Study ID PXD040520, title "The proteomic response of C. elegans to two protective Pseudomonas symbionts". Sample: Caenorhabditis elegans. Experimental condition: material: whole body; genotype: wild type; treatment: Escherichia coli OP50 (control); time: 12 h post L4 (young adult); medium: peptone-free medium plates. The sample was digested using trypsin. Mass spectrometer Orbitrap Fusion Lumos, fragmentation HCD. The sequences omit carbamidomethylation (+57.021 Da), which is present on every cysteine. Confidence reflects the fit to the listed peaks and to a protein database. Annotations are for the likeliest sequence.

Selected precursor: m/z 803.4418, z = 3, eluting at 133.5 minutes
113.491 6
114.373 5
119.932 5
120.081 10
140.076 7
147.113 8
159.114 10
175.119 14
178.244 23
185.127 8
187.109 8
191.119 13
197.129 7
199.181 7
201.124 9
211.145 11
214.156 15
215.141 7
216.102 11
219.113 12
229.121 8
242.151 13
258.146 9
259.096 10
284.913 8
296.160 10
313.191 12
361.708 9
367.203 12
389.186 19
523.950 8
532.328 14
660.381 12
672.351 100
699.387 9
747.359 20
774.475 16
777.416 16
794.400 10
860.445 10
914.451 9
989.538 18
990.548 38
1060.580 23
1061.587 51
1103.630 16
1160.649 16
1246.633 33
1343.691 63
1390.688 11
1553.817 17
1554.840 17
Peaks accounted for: 175.119 y1, 747.359 y6, 860.445 y7, 1246.633 y11, 1343.691 y12, 672.351 y12^2, 1553.817 y14, 777.416 y14^2, 699.387 y20^3, 242.151 b2, 313.191 b3, 914.451 y8-NH3, 296.160 b3-NH3, 367.203 b4-NH3, 214.156 a2, 185.127 LA internal, 191.119 AF-CO internal, 197.129 LT-H2O internal, 201.124 VT internal, 211.145 PL internal, 215.141 LT internal, 219.113 AF internal, 258.146 TGV internal, 120.081 F immonium
Call: QLAALTGVTPLPPAFALGYHQSR
Match probability: 0.90
Modified residues: none; Calculated mass: 2407.3012 Da; Error: +1.0 ppm; Explained intensity: 53%; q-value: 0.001; From protein: Glycoside hydrolase family 31 N-terminal domain-containing protein (aagr-4, O17352); Location: 330-352; Observed mass: 2407.304 Da